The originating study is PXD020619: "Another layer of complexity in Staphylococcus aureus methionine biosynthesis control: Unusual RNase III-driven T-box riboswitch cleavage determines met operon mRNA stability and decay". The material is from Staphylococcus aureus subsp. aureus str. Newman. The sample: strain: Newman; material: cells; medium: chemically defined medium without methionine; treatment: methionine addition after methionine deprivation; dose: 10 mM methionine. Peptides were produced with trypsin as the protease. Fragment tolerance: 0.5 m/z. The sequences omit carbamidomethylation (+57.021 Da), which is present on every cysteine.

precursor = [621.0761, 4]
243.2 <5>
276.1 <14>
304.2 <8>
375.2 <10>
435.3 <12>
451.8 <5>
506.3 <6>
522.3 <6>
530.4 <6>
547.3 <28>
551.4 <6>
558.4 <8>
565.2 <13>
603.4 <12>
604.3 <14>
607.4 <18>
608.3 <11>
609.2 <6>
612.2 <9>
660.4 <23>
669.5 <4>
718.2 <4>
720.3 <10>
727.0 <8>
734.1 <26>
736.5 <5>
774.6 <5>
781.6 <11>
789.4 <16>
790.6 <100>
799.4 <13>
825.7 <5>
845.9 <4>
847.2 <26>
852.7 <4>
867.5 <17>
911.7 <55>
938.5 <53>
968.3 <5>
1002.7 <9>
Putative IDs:
* IELRGDDPKVVDEILELDEQR - almost certain, 99%
Modified residues: none | Chemical formula: C106H177N29O39 | Monoisotopic mass: 2480.2758 Da | Error: -0.2 ppm | Matched intensity: 58% | Backbone bonds with an ion: 9 of 20 | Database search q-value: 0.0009 | From protein: Serine--tRNA ligase (serS, A6QD48) | Protein positions: 18-38
Peaks accounted for:
  790.6 b14²⁺
  911.7 b16²⁺
  547.3 y4
  847.2 b15²⁺
  734.1 b13²⁺
  660.4 y5
  789.4 y6
  799.4 b7
  565.2 b15³⁺
  781.6 b14-H2O²⁺ or b7-H2O
  612.2 b11²⁺
  551.4 b5-H2O
  530.4 y4-NH3
  451.8 y7²⁺
  968.3 b17²⁺
  243.2 b2
  669.5 b12²⁺